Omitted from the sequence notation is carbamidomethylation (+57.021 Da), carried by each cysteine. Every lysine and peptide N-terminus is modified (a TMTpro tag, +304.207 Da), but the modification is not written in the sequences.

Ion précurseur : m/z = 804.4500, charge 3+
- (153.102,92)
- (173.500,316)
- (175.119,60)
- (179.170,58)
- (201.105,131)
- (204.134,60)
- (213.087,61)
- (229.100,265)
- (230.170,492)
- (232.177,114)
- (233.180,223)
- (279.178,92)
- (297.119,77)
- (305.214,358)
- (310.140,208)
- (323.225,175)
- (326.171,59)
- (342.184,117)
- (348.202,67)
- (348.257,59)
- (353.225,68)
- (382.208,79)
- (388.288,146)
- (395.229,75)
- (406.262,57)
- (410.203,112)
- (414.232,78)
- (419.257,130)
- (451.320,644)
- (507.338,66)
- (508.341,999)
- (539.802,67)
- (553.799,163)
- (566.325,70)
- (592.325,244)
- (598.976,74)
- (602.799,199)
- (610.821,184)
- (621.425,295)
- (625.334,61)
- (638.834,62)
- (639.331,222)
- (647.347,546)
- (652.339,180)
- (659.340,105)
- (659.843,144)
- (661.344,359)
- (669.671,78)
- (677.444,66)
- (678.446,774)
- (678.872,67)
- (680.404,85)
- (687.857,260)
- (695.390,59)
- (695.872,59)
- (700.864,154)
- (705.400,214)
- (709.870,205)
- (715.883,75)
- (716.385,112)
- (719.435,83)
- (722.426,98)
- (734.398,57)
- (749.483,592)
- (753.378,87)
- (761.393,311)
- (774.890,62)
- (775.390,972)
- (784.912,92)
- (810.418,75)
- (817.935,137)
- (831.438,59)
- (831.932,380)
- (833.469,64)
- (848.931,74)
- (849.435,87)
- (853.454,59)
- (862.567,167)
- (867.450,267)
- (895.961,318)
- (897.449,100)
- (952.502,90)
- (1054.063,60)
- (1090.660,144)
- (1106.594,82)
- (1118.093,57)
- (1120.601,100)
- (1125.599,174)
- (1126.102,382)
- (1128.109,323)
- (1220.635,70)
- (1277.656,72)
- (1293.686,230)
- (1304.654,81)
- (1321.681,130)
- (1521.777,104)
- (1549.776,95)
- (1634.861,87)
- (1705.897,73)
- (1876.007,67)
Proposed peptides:
1. NFRPGTENTPMIAGLGK 99%
Mods: only the fixed ones | Formula: C94[13C]14H177N25[15N]4O30S | Monoisotopic mass: 2410.3288 Da | Bond coverage: 13 of 16 | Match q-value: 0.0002 | Observed mass: 2410.328 Da | Residues the ladder does not order: P4-E7
Peak labels: y1 = 451.32; y2 = 508.34; y3 = 621.43; y4 = 678.45; y5 = 749.48; y6 = 862.57; y8 = 1090.66; b1 = 419.26; b2 = 566.33; b3 = 722.43; b7 = 1106.59; b7^2 = 553.80; b8 = 1220.64; b8^2 = 610.82; b9 = 1321.68; b9^2 = 661.34; b10^2 = 709.87; b11 = 1549.78; b11^2 = 775.39; b12^2 = 831.93; b13^2 = 867.45; b14^2 = 895.96; b15^2 = 952.50; b3-NH3 = 705.40; b9-NH3 = 1304.65; b9-H2O^2 = 652.34; b10-H2O^2 = 700.86; a9 = 1293.69; a11 = 1521.78; int PM-CO = 201.11; int PM = 229.10; int PMI = 342.18; whole tag = 305.21

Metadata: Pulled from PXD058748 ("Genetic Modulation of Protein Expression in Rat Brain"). Sample: Rattus norvegicus. Conditions of this sample: material: whole brain. Protein cleavage by trypsin. Acquired on Orbitrap Fusion with HCD.